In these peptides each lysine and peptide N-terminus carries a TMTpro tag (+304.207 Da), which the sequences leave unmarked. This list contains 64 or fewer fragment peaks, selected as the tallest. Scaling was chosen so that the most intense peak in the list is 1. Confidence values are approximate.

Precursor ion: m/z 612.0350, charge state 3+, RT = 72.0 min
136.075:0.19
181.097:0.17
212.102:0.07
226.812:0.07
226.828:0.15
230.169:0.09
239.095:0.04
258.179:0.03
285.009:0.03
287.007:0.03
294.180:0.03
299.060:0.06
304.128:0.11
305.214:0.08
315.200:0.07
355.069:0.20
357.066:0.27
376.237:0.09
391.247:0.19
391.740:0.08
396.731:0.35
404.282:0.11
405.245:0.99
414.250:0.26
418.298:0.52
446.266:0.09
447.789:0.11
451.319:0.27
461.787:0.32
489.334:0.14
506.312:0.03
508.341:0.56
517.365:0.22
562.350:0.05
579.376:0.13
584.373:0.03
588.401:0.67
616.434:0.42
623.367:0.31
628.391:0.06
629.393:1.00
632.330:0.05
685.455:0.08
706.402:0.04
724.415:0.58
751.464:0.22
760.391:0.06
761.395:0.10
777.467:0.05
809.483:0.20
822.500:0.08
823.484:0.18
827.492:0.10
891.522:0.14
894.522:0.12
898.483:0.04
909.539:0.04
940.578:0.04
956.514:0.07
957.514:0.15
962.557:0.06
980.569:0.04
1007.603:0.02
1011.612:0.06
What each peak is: y1 451.319, y2 508.341, y3 623.367, y4 724.415, y5 823.484, y6 894.522, y7 1007.603, b1 418.298, b3 629.393, b5 827.492, b6 940.578, b7 1011.612, y4-H2O 706.402, b5-H2O 809.483, whole tag 305.214
Possible identities:
1. LPNPTLAVTDGK - 0.99
Formula: C70[13C]14H142N16[15N]4O24 | Calculated mass: 1833.0857 Da | Mass error: -1.4 ppm | Matched intensity: 37%

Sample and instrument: The digesting enzyme was trypsin. The mass spectrometer used for acquisition was Orbitrap Fusion Lumos.